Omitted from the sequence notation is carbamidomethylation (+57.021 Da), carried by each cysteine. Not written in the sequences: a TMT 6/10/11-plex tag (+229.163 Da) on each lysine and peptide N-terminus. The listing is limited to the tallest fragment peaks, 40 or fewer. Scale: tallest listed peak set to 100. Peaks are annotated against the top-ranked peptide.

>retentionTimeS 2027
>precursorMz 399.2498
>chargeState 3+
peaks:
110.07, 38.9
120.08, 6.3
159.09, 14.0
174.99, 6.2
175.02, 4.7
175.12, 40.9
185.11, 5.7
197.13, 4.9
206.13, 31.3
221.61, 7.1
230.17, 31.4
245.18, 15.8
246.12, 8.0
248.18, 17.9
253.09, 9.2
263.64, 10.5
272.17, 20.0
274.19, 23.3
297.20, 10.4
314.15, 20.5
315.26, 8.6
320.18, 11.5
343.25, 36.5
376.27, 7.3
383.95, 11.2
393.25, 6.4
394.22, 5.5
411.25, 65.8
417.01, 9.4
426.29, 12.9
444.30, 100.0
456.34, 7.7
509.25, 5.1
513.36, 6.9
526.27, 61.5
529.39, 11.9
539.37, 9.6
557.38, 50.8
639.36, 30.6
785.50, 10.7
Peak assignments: y1+ at 175.12, y2+ at 274.19, y3+ at 411.25, y3++ at 206.13, y4+ at 526.27, y4++ at 263.64, y5+ at 639.36, y5++ at 320.18, b1+ at 343.25, b2+ at 444.30, b3+ at 557.38, b5+ at 785.50, y3-NH3+ at 394.22, y4-NH3+ at 509.25, b2-H2O+ at 426.29, b3-H2O+ at 539.37, a1+ at 315.26, a3+ at 529.39, p-H2O+++ at 393.25, int. DH at 253.09, Imm-H at 110.07, intact tag at 230.17
Proposed sequence: ITILDHVR
Probability correct: 99%
Mods: only the fixed ones | Calculated mass: 1194.7287 Da | Share of listed intensity explained: 77% | Neutral mass: 1194.728 Da

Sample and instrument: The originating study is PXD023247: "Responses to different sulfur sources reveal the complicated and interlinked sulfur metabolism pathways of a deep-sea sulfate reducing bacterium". Material from Oceanidesulfovibrio marinus was analysed. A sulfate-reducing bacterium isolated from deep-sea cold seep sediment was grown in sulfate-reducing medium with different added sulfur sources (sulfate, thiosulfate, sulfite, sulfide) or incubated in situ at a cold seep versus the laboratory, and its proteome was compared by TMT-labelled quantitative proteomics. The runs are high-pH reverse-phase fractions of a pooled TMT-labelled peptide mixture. Cleaved with trypsin. Run on Q Exactive Plus, fragmented with HCD.